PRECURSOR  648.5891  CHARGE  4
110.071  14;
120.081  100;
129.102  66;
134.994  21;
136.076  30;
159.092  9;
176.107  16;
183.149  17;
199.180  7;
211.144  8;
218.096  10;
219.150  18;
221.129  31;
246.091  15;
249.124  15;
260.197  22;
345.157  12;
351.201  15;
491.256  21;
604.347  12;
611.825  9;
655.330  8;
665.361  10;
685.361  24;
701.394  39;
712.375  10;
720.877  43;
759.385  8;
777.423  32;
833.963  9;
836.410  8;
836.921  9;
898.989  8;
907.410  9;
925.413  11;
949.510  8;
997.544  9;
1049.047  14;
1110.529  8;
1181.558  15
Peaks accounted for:
120.081 imm. F
221.129 a2
249.124 b2
260.197 y2
611.825 y10++
665.361 y17+++
685.361 y11++
712.375 y12-NH3++
720.877 y12++
777.423 y13++
833.963 y14++
907.410 b8-H2O
925.413 b8
997.544 y17++
1049.047 y18++
Proposed peptides:
  FTFVCPTEIIAFSDRAEEFKKL - 0.90
Chemical formula: C121H183N27O34S
Theoretical neutral mass: 2590.3141 Da
Precursor error: +5.1 ppm
Cleavages seen: 9 of 21
Protein match: Peroxiredoxin-1 (PRDX1, Q06830)
Protein positions: 48-69
Residues the ladder does not order: F1-T2, F3-V4, P6-E8, S13-K20, K21-L22

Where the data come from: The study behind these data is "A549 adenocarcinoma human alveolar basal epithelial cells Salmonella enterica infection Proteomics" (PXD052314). The study covers Escherichia coli and Homo sapiens. Take into account that no protease digestion was applied to these peptides. Which instrument and fragmentation? Orbitrap Exploris 480 and HCD.